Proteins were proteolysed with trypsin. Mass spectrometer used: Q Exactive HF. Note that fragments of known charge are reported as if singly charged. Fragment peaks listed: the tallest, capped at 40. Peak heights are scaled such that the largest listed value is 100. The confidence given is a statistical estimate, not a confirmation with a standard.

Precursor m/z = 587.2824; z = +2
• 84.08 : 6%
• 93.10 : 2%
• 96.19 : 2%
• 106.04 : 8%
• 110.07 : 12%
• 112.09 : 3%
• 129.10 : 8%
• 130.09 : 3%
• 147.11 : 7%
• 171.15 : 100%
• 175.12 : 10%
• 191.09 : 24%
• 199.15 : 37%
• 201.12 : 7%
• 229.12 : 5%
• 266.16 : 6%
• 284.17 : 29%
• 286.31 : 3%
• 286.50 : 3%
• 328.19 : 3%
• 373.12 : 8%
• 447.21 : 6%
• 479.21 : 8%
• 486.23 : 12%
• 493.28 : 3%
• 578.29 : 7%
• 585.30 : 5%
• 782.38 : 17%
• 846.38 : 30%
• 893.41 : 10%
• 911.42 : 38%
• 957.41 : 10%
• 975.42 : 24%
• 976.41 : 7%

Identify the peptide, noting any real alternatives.
VVEGGM[Oxidation]VSDHK, probability 99%

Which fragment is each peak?
immonium K-NH3 84.08; immonium H 110.07; y(1)-H2O 129.10; y(1)-NH3 130.09; y(1) 147.11; a(2) 171.15; b(2) 199.15; internal-VE-CO 201.12; internal-VE 229.12; y(2)-H2O 266.16; y(2) 284.17; b(3) 328.19; y(9)-H2O++ 479.21; y(4) 486.23; y(5) 585.30; y(8) 846.38; y(9)-CH4SO 911.42; y(9)-H2O 957.41; y(9) 975.42

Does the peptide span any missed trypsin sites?
There are none.